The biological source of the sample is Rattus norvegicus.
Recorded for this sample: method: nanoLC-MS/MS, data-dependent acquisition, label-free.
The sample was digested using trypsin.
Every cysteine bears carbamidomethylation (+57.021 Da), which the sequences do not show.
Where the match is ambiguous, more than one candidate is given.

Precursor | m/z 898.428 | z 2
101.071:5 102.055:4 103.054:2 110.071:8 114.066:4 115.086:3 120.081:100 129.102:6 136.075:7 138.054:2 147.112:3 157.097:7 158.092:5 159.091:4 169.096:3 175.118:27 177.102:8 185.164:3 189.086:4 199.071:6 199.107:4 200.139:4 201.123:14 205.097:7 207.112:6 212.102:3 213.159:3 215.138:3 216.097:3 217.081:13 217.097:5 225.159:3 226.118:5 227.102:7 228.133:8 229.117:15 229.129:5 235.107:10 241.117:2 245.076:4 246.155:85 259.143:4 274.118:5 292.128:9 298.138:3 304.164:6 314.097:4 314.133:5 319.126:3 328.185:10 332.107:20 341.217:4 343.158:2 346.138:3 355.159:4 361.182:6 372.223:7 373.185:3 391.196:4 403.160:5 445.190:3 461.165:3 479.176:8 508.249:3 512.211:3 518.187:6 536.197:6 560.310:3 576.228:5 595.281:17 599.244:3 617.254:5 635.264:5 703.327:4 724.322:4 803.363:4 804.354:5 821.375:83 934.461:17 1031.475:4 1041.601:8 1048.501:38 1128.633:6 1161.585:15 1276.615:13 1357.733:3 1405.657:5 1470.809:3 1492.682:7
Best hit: VGFSEDINLPESFDAR (prob. 99%)
Elemental formula: C79H118N20O28
Calculated mass: 1794.8424 Da
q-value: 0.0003
Labelled peaks: 102.055 (Imm-E); 120.081 (Imm-F); 129.102 (a2); 157.097 (b2); 158.092 (y1-NH3); 175.118 (y1); 177.102 (GF-CO internal); 189.086 (SE-CO internal); 199.071 (SE-H2O internal); 199.107 (PE-CO internal); 200.139 (IN-CO internal); 201.123 (DI-CO internal); 205.097 (GF internal); 207.112 (FS-CO internal); 217.081 (SE internal); 217.097 (FS-H2O internal); 227.102 (PE internal); 228.133 (IN internal); 229.117 (DI internal); 229.129 (y2-NH3); 235.107 (FS internal); 245.076 (ED internal); 246.155 (y2); 274.118 (GFS-H2O internal); 292.128 (GFS internal); 304.164 (b3); 314.097 (SED-H2O internal); 314.133 (PES internal); 332.107 (SED internal); 341.217 (INL internal); 343.158 (DIN internal); 361.182 (y3); 373.185 (b4-H2O); 391.196 (b4); 445.190 (SEDI internal); 479.176 (FSED internal); 508.249 (y4); 576.228 (PESFD internal); 595.281 (y5); 617.254 (b6-H2O); 635.264 (b6); 703.327 (y12²⁺); 724.322 (y6); 803.363 (y7-H2O); 804.354 (y7-NH3); 821.375 (y7); 934.461 (y8); 1031.475 (y9-NH3); 1048.501 (y9); 1161.585 (y10); 1276.615 (y11); 1405.657 (y12); 1492.682 (y13)